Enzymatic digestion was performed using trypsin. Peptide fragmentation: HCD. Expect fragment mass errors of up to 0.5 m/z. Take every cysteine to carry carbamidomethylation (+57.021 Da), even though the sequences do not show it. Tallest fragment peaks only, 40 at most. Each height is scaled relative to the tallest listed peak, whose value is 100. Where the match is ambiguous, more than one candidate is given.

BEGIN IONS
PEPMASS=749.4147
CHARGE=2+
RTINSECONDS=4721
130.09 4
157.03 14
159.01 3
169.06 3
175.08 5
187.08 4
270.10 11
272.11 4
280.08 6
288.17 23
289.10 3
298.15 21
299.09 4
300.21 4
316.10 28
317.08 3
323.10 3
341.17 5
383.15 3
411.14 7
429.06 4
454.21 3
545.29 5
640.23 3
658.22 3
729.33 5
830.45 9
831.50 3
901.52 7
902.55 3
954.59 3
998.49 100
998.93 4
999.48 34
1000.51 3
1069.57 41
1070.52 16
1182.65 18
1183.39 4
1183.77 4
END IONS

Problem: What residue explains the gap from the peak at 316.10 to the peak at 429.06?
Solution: A difference of 112.96 is observed; it matches leucine or isoleucine (L/I), residue mass 113.08.

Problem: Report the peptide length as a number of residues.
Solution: It has 13 residues.

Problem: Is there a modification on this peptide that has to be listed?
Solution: No, nothing to report.

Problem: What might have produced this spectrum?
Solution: EWIAPATAIWIAR
Confidence: 99%
Other candidates: -

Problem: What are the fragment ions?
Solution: {"175.08": "y(1) +R", "545.29": "y(4) +WIA", "658.22": "y(5) +I", "729.33": "y(6) +A", "830.45": "y(7) +T", "901.52": "y(8) +A", "998.49": "y(9) +P", "1069.57": "y(10) +A", "1182.65": "y(11) +I", "316.10": "b(2) +EW", "429.06": "b(3) +I", "157.03": "y(1)-H2O", "341.17": "y(3)-H2O", "298.15": "b(2)-H2O", "411.14": "b(3)-H2O", "288.17": "a(2)", "159.01": "imm W", "831.50": "y(7) iso1", "902.55": "y(8) iso1", "1070.52": "y(10) iso1"}